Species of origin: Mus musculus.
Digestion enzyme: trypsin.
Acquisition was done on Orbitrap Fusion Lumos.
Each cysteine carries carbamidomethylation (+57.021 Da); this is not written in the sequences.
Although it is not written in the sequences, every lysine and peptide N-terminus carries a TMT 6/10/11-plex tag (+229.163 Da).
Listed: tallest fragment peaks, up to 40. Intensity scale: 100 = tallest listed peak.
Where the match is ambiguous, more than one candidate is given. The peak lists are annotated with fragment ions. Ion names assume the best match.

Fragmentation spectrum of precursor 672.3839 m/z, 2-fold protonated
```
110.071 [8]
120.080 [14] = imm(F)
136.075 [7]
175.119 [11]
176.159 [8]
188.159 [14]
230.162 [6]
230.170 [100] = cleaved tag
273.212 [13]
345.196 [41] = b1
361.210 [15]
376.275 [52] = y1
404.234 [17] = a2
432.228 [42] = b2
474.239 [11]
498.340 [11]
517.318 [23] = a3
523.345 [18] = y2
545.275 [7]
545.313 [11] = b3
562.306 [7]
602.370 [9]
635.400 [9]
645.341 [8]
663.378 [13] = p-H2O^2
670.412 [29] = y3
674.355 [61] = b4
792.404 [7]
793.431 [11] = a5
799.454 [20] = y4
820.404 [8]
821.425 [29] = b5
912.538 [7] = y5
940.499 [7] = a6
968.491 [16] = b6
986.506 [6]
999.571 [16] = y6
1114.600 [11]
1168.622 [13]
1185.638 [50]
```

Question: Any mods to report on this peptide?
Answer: Modifications to report: none.

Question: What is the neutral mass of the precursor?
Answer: By the relation M = (m/z − 1.00728) × 2, M is 1342.753 Da.

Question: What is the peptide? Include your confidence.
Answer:
1. DSIEFFK - very high